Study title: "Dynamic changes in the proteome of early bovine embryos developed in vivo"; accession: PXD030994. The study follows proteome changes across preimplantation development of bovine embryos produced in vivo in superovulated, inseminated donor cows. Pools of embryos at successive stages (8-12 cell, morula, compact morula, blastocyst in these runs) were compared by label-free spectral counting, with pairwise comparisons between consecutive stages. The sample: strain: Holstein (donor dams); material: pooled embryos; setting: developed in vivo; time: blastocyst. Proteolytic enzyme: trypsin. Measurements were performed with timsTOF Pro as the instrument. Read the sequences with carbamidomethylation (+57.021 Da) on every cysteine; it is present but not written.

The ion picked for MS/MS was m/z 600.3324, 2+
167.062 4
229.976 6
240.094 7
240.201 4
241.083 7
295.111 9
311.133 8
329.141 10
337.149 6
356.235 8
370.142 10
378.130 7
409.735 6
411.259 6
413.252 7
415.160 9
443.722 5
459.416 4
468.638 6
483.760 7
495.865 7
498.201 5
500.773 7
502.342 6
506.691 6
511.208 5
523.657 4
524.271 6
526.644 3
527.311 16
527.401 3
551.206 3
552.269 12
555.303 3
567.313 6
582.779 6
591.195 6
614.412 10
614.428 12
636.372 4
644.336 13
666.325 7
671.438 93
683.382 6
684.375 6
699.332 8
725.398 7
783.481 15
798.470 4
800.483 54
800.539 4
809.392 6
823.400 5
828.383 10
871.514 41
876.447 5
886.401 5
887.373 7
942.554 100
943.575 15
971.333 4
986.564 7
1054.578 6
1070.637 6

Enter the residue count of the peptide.
The peptide is 11 residues long.

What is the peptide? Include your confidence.
1) EQAAEGLQLIK, very strong

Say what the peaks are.
  240.094 b2-H2O
  241.083 b2-NH3
  311.133 b3-H2O
  329.141 b3
  511.208 b5-H2O
  527.311 y10-NH3++
  614.428 y5
  671.438 y6
  699.332 b7
  800.483 y7
  809.392 b8-H2O
  871.514 y8
  942.554 y9
  1070.637 y10